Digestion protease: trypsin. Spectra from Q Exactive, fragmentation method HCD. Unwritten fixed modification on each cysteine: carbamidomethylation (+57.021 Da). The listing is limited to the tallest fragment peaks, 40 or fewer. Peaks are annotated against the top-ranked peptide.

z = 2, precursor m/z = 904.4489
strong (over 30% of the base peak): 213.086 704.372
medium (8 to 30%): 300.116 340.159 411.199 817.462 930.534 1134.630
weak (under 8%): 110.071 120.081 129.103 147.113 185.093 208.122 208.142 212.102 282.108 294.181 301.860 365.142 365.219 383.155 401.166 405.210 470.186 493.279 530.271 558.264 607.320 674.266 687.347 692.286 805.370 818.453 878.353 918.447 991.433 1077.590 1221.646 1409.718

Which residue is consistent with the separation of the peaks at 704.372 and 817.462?
The gap comes to 113.090. The residue that fits is leucine or isoleucine (L/I), residue mass 113.084.

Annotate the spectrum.
704.372 y6, 213.086 DP internal, 817.462 y7, 411.199 PNQA internal, 300.116 PDS internal, 340.159 PNQ internal, 930.534 y8, 1134.630 y10, 558.264 PNQAF internal, 282.108 PDS-H2O internal, 1221.646 y11, 147.113 y1, 687.347 y6-NH3, 185.093 DP-CO internal, 212.102 PN internal, 129.103 y1-H2O, 1077.590 y9, 674.266 b7, 401.166 PDST internal, 294.181 y2, 878.353 b9, 991.433 b10, 120.081 imm F, 607.320 y5, 1409.718 y13, 365.219 y3, 493.279 y4

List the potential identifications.
ADPDSTSGFLIPNQAFK (confidence 99%)

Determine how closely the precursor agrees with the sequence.
Using the theoretical m/z of 904.4467, one obtains an error of +2.4 ppm.

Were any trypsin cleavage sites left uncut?
The peptide contains none.

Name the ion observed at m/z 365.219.
The signal at m/z 365.219 corresponds to y3, namely the last 3 residues (AFK), charge 1+.

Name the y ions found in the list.
y1, y2, y3, y4, y5, y6, y7, y8, y9, y10, y11 and y13.